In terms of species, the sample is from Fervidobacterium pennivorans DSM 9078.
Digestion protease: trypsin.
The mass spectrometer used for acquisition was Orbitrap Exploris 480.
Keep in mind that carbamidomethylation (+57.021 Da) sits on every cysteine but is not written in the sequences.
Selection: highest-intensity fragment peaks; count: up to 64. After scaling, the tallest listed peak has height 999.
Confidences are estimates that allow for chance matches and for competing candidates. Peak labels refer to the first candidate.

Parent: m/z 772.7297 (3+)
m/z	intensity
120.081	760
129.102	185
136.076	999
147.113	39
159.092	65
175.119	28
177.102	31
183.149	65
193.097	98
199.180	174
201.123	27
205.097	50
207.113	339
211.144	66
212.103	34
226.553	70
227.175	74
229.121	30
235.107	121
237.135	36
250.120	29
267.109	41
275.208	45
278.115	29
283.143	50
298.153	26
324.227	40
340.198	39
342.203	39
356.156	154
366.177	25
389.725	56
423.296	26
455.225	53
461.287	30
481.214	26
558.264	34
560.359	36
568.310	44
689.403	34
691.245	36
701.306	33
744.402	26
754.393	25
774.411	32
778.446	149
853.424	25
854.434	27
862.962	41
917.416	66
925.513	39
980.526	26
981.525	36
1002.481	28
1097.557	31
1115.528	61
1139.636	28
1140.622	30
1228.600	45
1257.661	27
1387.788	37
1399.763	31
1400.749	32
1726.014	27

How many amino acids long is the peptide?
20 residues in total.

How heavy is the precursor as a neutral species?
The neutral mass is 2315.167 Da, from (m/z − 1.00728) × 3.

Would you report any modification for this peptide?
Yes. Modification entry: oxidation on M6.

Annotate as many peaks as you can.
120.081	imm(F)
136.076	imm(Y)
183.149	PL-CO internal
199.180	a2
201.123	LD-CO internal
211.144	PL internal
227.175	b2
229.121	LD internal
237.135	VH internal
267.109	HE internal
324.227	PLI internal
342.203	b3
356.156	y3
366.177	VHE internal
389.725	y7^2
423.296	PLIV internal
455.225	y4
558.264	b10^2
560.359	PLIVH internal
568.310	y5
778.446	y7
853.424	b8-CH4SO
854.434	b8-CH4SO+i
917.416	b8
925.513	y8
1115.528	b10
1228.600	b11
1399.763	y12

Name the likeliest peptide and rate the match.
1. ILDYGM[+15.9949]HAPTIYFPLIVHEA (prob. 95%)

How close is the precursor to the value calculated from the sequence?
Error in ppm: +0.5 (calculated m/z 772.7293).

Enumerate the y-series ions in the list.
y3, y4, y5, y7, y8 and y12.

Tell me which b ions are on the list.
b2, b3, b8, b10 and b11.

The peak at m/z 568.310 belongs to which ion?
Peak at m/z 568.310, assigned y5: the last 5 residues (IVHEA), charge 1+.